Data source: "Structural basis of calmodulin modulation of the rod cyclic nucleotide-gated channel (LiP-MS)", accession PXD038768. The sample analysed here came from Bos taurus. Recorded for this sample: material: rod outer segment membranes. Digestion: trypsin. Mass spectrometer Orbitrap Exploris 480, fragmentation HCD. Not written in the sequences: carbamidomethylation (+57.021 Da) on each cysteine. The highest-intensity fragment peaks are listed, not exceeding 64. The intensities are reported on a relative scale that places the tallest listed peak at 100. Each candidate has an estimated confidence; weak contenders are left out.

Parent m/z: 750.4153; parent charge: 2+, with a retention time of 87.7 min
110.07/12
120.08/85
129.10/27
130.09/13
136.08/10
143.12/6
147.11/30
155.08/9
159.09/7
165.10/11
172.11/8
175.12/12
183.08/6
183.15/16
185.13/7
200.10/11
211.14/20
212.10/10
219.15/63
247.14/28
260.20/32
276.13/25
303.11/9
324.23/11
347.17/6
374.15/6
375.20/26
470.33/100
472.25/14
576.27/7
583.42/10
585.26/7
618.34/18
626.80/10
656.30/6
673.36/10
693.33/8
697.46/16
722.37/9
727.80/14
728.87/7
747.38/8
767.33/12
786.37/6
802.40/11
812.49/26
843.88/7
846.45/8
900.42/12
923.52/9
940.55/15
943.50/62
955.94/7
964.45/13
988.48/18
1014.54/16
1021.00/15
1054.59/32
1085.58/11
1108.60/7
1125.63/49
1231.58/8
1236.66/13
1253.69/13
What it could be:
1) VFQANQDNLPILK: confident
Mods: none; Precursor mass error: +1.1 ppm; Intensity explained: 63%; Backbone bonds with an ion: 10 of 12; Source protein: Sodium/potassium-transporting ATPase subunit alpha-1 (ATP1A1, Q08DA1); Organism: Bos taurus; Observed mass: 1498.816 Da; Cleavage: one end was not made by the enzyme
Labelled peaks: immonium F (120.08), y1-H2O (129.10), y1-NH3 (130.09), y1 (147.11), int QA-CO (172.11), int LP-CO (183.15), int QA (200.10), int LP (211.14), a2 (219.15), b2 (247.14), y2 (260.20), int FQ (276.13), int LPI (324.23), int FQA (347.17), b3 (375.20), y4 (470.33), y5 (583.42), y11-H2O²⁺ (618.34), y6 (697.46), y7 (812.49), y8-NH3 (923.52), y8 (940.55), y9 (1054.59), y10-NH3 (1108.60), y10 (1125.63), y11-NH3 (1236.66), y11 (1253.69)